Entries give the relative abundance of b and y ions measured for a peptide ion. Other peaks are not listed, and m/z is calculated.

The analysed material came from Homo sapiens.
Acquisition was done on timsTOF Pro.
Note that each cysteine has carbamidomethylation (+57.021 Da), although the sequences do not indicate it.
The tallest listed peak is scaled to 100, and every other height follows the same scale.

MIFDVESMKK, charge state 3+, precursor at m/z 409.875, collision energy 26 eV
245.132: 40 b2;
275.208: 67 y2;
406.248: 7 y3;
418.713: 33 y7^2+;
493.280: 55 y4;
507.227: 9 b4;
622.323: 100 y5;
721.391: 37 y6;
836.418: 46 y7;
983.487: 50 y8

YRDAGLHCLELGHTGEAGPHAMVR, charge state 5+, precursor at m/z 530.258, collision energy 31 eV
274.187: 46 y2;
307.166: 16 y5^2+;
320.172: 34 b2;
355.692: 73 y6^2+;
384.203: 72 y7^2+;
405.228: 49 y3;
407.204: 45 b7^2+;
419.721: 14 y8^2+;
435.199: 33 b3;
476.265: 45 y4;
484.243: 16 y9^2+;
487.219: 69 b8^2+;
506.236: 19 b4;
512.753: 51 y10^2+;
543.761: 14 b9^2+;
563.257: 19 b5;
563.277: 21 y11^2+;
608.282: 46 b10^2+;
613.324: 37 y5;
660.317: 33 y13^2+;
676.341: 100 b6;
693.335: 6 b12^2+;
710.377: 26 y6;
767.398: 44 y7;
813.400: 13 b7;
838.435: 10 y8;
917.938: 21 y17^2+;
967.478: 6 y9;
969.450: 14 b18^2+;
1086.515: 11 b9;
1125.547: 10 y11;
1262.606: 6 y12;
1319.627: 21 y13

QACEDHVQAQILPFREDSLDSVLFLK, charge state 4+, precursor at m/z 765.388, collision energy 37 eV
260.197: 49 y2;
407.265: 25 y3;
420.669: 13 b7^2+;
520.217: 30 b9^2+;
520.349: 27 y4;
697.330: 40 b12^2+;
706.450: 35 y6;
741.262: 17 b6;
784.920: 40 y13^2+;
821.477: 15 y7;
833.446: 100 y14^2+;
840.331: 24 b7;
889.988: 28 y15^2+;
946.530: 40 y16^2+;
1010.559: 17 y17^2+;
1019.476: 27 b17^2+;
1039.426: 14 b9;
1046.078: 35 y18^2+;
1110.107: 6 y19^2+;
1136.620: 15 y10;
1159.641: 6 y20^2+;
1220.563: 31 b21^2+

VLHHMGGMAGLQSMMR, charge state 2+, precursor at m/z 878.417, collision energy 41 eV
350.219: 100 b3;
437.200: 10 y3;
487.278: 98 b4;
524.232: 45 y4;
618.318: 64 b5;
652.291: 69 y5;
675.340: 52 b6;
732.361: 25 b7;
765.375: 22 y6;
822.396: 42 y7;
863.401: 9 b8;
893.433: 24 y8;
934.439: 46 b9;
991.460: 19 b10;
1024.474: 37 y9;
1081.495: 58 y10;
1104.544: 23 b11;
1138.517: 19 y11;
1269.557: 11 y12;
1406.616: 25 y13

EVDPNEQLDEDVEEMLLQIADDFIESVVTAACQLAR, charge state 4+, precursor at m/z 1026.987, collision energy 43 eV
487.299: 60 y4;
588.314: 50 y11^2+;
647.329: 100 y5;
684.284: 75 b6;
718.366: 25 y6;
789.404: 25 y7;
890.451: 98 y8;
989.520: 92 y9;
1040.453: 44 b9;
1110.570: 52 y20^2+;
1468.723: 46 y26^2+

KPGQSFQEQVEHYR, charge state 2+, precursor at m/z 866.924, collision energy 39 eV
338.182: 72 y2;
475.241: 100 y3;
498.267: 66 b5;
604.284: 97 y4;
703.352: 40 y5;
773.394: 17 b7;
831.411: 54 y6;
1088.512: 17 y8;
1129.564: 32 b10;
1322.612: 75 y10

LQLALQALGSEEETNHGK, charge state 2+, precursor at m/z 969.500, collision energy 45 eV
242.150: 44 b2;
355.234: 79 b3;
426.271: 100 b4;
455.236: 74 y4;
539.355: 31 b5;
556.284: 23 y5;
667.414: 12 b6;
685.326: 37 y6;
738.451: 40 b7;
814.369: 22 y7;
851.535: 28 b8;
995.588: 37 b10;
1030.444: 44 y9;
1087.465: 54 y10;
1200.549: 29 y11;
1253.674: 10 b12;
1271.586: 10 y12;
1399.645: 44 y13;
1512.729: 10 y14

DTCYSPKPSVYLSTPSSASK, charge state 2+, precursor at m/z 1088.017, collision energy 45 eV
305.182: 22 y3;
392.214: 34 y4;
540.176: 40 b4;
576.299: 100 y6;
627.208: 12 b5;
677.346: 49 y7;
764.378: 62 y8;
1135.509: 24 b10;
1323.679: 10 y13;
1451.774: 10 y14

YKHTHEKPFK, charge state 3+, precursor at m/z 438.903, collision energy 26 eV
292.166: 42 b2;
294.181: 100 y2;
391.234: 66 y3;
443.743: 79 y7^2+;
462.738: 46 b7^2+;
512.272: 89 y8^2+;
519.329: 40 y4;
576.320: 39 y9^2+;
648.372: 11 y5;
667.331: 52 b5;
785.430: 21 y6;
796.374: 10 b6;
886.478: 88 y7;
1023.537: 80 y8

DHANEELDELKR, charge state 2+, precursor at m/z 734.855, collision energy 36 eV
253.093: 100 b2;
324.130: 45 b3;
438.173: 19 b4;
545.341: 26 y4;
567.216: 45 b5;
660.367: 60 y5;
696.258: 33 b6;
773.452: 60 y6;
809.342: 13 b7;
902.494: 19 y7;
924.369: 14 b8;
1145.580: 40 y9;
1216.617: 42 y10

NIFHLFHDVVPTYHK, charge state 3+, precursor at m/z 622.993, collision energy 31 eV
228.134: 20 b2;
284.172: 42 y2;
323.171: 25 y5^2+;
375.203: 6 b3;
447.235: 25 y3;
455.240: 31 b7^2+;
512.262: 21 b4;
512.754: 94 b8^2+;
548.283: 20 y4;
562.288: 49 b9^2+;
611.822: 39 b10^2+;
621.817: 34 y10^2+;
625.346: 23 b5;
645.336: 100 y5;
678.359: 17 y11^2+;
744.404: 30 y6;
746.888: 26 y12^2+;
772.414: 25 b6;
820.423: 35 y13^2+;
843.472: 28 y7;
909.473: 22 b7;
958.499: 11 y8;
1095.558: 5 y9;
1123.568: 10 b9;
1222.637: 23 b10;
1242.627: 11 y10;
1355.711: 5 y11